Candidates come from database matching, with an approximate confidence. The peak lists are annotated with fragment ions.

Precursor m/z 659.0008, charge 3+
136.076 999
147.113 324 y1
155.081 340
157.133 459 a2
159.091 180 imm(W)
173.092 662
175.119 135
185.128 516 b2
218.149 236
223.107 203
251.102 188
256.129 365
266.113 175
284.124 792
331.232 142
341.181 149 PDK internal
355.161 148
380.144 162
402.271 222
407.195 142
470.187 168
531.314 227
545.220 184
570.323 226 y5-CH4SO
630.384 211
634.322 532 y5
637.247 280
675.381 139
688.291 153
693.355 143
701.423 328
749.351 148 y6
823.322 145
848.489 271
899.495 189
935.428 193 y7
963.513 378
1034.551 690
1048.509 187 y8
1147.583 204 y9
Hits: {"IAVGSDADVVIWDPDKM(ox)K": 0.90}
Mods: oxidation on M17 | Monoisotopic mass: 1973.9768 Da | Mass error: +1.9 ppm | Matched intensity: 27% | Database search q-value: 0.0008 | Protein: Dihydropyrimidinase-related protein 1 (Crmp1, P97427) | Location: 401-418 | Taxon: Mus musculus | Observed mass: 1973.981 Da | Residues the ladder does not order: I1-A2, V3-V9, P14-M17

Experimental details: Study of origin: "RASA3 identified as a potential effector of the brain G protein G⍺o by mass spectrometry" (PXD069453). The sample is from Mus musculus. Conditions of this sample: material: whole brain lysate immunoprecipitate; treatment: control IgG IP; extract: gel plug in-gel tryptic digest. Cleaved with trypsin. Measured on Q Exactive Plus.